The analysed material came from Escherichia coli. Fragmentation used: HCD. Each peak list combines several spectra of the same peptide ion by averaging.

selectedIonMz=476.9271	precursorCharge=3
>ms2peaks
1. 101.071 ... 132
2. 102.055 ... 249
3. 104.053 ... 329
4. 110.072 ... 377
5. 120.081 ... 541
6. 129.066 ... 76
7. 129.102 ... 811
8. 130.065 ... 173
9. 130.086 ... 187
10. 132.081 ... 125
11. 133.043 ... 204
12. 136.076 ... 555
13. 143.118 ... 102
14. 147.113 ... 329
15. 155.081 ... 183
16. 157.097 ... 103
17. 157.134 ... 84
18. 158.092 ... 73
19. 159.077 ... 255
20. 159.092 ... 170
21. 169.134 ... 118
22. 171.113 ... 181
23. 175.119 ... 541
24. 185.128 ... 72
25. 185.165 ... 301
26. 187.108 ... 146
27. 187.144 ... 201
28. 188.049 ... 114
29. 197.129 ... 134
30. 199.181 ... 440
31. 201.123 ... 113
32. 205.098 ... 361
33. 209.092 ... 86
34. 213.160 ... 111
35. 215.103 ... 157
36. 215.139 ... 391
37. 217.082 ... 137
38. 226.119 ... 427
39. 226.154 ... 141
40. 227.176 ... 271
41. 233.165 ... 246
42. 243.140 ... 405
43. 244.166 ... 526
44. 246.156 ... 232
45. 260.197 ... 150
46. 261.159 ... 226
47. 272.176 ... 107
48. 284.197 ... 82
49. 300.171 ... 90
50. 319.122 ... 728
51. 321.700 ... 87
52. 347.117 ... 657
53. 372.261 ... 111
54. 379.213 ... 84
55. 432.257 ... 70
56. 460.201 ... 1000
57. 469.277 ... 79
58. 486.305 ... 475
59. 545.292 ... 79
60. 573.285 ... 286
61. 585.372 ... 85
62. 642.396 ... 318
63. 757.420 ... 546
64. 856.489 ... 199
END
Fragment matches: y1-H2O (129.10), y1-NH3 (130.09), a1 (133.04), y1 (147.11), Imm-W (159.09), y2-H2O (226.15), y2 (244.17), a2 (319.12), y6++ (321.70), b2 (347.12), y3 (372.26), y7++ (379.21), b3 (460.20), y4-NH3 (469.28), y4 (486.31), a4 (545.29), b4 (573.29), y5 (585.37), y6 (642.40), y7 (757.42), y8 (856.49)
Best candidate: C[+57.0215]WLLVDGVNKPK (near certain)
Modifications: carbamidomethylation on C1 | Chemical formula: C65H105N17O17S | Source protein: Xaa-Pro dipeptidase (pepQ, P21165) | Protein positions: 68-79